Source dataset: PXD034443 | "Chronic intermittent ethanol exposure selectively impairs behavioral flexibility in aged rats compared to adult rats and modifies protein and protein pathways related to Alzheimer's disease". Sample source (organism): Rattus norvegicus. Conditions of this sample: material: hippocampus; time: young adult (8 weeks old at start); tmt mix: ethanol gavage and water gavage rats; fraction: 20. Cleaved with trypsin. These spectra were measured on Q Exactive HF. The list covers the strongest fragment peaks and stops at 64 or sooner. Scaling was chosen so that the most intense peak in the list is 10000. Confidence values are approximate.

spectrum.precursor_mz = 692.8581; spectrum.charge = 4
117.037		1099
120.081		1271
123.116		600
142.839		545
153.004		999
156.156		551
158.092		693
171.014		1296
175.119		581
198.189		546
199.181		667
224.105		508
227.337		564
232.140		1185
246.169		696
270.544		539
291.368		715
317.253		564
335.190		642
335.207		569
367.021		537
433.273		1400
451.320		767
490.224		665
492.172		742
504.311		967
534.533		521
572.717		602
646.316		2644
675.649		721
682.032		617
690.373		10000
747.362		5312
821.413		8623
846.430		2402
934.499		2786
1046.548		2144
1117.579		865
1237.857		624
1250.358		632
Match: (+304.21)-QAADMILLDDNFASIVTGVEEGR [99%]
Mods: a TMTpro tag on the N-terminus; Monoisotopic mass: 2767.4023 Da; Bond coverage: 13 of 22; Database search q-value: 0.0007; Residues the ladder does not order: A3-D4, L7-F12, S14-I15, G18-V19
Identified fragments: 175.119 (y(1)), 232.140 (y(2)), 490.224 (y(4)), 646.316 (y(6)), 747.362 (y(7)), 846.430 (y(8)), 1046.548 (y(10)), 1117.579 (y(11)), 433.273 (b(1)), 504.311 (b(2)), 690.373 (b(4)), 821.413 (b(5)), 934.499 (b(6)), 158.092 (y(1)-NH3), 492.172 (DDNF internal), 120.081 (imm F)